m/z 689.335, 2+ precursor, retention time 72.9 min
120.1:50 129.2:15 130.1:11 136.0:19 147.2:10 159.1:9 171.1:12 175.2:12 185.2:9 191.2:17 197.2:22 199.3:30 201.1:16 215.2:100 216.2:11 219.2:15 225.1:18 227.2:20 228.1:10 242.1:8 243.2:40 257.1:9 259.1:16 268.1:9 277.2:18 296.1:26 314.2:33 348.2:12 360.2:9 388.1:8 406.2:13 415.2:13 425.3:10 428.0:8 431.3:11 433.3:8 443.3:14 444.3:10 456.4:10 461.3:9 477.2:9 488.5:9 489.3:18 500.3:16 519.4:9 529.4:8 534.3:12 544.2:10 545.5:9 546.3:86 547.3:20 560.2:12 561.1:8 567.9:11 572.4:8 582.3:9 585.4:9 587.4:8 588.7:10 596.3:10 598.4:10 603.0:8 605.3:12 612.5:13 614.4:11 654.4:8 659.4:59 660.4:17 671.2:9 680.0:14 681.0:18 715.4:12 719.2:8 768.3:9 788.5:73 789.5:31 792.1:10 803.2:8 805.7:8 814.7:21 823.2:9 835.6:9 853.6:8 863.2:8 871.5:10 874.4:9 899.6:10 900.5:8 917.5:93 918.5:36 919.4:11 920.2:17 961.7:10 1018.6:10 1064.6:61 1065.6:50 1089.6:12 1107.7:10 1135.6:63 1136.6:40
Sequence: EIAFEELGS(+27.99)QAR
Estimated confidence: good
PTMs: formylation on S9 | Chemical formula: C59H92N16O22 | Calculated mass: 1376.6572 Da | Share of listed intensity explained: 52% | Order not shown by the fragments: E1-I2, S9-A11
Explained peaks:
y1: 175.2
y4: 489.3
y5: 546.3
y6: 659.4
y7: 788.5
y8: 917.5
y9: 1064.6
y10: 1135.6
b2: 243.2
b3: 314.2
b4: 461.3
b6: 719.2
b2-H2O: 225.1
b4-H2O: 443.3
b5-H2O: 572.4
b8-H2O: 871.5
a2: 215.2
a4: 433.3
imm(F): 120.1
y5 13C: 547.3
y6 13C: 660.4
y7 13C: 789.5
y8 13C: 918.5
y9 13C: 1065.6
y10 13C: 1136.6

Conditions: Proteolysis was carried out with trypsin. Recorded with HCD fragmentation (instrument: Orbitrap Fusion). Expect fragment mass errors of up to 0.5 m/z.